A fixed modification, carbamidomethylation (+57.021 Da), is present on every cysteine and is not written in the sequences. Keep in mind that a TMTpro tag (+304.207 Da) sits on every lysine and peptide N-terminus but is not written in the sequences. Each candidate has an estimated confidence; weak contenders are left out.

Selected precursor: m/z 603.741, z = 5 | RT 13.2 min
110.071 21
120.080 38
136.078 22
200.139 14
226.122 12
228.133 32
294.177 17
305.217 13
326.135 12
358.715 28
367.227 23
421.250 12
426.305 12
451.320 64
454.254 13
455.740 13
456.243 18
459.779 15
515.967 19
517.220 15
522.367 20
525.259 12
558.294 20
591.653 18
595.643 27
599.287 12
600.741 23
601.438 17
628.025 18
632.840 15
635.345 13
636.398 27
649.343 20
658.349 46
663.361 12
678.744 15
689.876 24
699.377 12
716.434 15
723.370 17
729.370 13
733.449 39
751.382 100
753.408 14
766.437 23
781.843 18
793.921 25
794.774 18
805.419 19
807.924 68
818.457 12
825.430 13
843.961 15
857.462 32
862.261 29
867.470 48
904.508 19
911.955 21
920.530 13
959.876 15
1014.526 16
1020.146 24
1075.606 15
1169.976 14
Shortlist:
1) YALNHPDTVEGLVLINIDPNAK - very high
Mods: only the fixed ones | Formula: C124[13C]14H222N30[15N]4O40 | Matched intensity: 44% | Bonds covered: 10 of 21 | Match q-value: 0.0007 | Source protein: Protein NDRG2 (NDRG2, Q9UN36) | Stretches of unproven order: Y1-N4, H5-D7, T8-V9, E10-G11, N16-D18, N20-A21
Fragment annotation:
- immonium H, 110.071
- immonium Y, 136.078
- int LN-CO, 200.139
- int LN, 228.133
- y_4-NH3++, 358.715
- y_4++, 367.227
- y_1, 451.320
- int INID, 456.243
- b_7++, 558.294
- y_3, 636.398
- b_9-H2O++, 649.343
- b_9++, 658.349
- y_4-NH3, 716.434
- y_4, 733.449
- b_11++, 751.382
- b_4, 766.437
- b_12++, 807.924
- b_13++, 857.462
- y_7, 1075.606

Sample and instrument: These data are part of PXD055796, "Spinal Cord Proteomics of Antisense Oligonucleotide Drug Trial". The material is from Homo sapiens. Digestion was done with trypsin. Acquired on Orbitrap Astral with HCD.